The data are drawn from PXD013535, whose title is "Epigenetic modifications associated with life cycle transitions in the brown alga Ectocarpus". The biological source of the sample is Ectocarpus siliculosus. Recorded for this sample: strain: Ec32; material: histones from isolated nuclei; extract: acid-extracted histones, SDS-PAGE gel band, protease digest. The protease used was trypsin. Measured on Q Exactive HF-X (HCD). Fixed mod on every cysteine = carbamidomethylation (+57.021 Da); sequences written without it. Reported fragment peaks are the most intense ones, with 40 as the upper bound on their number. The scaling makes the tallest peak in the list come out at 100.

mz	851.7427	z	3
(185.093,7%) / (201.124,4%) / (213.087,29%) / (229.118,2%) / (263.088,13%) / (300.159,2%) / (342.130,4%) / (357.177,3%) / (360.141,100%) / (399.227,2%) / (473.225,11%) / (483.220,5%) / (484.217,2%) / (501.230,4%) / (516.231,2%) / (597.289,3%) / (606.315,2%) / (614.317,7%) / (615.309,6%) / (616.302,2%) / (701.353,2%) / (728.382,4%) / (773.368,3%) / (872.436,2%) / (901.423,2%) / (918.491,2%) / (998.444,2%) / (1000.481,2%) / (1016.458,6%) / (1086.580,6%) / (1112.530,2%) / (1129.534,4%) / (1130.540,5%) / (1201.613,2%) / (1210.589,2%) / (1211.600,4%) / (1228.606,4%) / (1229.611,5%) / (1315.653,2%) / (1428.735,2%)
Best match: [Acetyl]-SSFGGGSGSM[Oxidation]LVLNDPAAQLSSVEGK
Confidence in the match: tentative
Neutral mass: 2552.206 Da
Fragment matches:
(185.093,7%) n/a / (201.124,4%) n/a / (213.087,29%) n/a / (229.118,2%) n/a / (263.088,13%) n/a / (300.159,2%) n/a / (342.130,4%) n/a / (357.177,3%) n/a / (360.141,100%) n/a / (399.227,2%) n/a / (473.225,11%) n/a / (483.220,5%) n/a / (484.217,2%) n/a / (501.230,4%) n/a / (516.231,2%) n/a / (597.289,3%) n/a / (606.315,2%) y6 / (614.317,7%) n/a / (615.309,6%) n/a / (616.302,2%) n/a / (701.353,2%) n/a / (728.382,4%) n/a / (773.368,3%) n/a / (872.436,2%) n/a / (901.423,2%) n/a / (918.491,2%) y9 / (998.444,2%) n/a / (1000.481,2%) n/a / (1016.458,6%) n/a / (1086.580,6%) y11 / (1112.530,2%) n/a / (1129.534,4%) n/a / (1130.540,5%) n/a / (1201.613,2%) y12 / (1210.589,2%) n/a / (1211.600,4%) n/a / (1228.606,4%) n/a / (1229.611,5%) n/a / (1315.653,2%) y13 / (1428.735,2%) y14
Another precursor seems to contribute: DIQSGISEGEIVIPDE [z=2] - 229.118 b2, 263.088 y2, 357.177 b3, 360.141 y3, 473.225 y4, 501.230 b5, 614.317 b6, 701.353 b7, 1000.481 y9, 1016.458 b10, 1129.534 b11, 1228.606 b12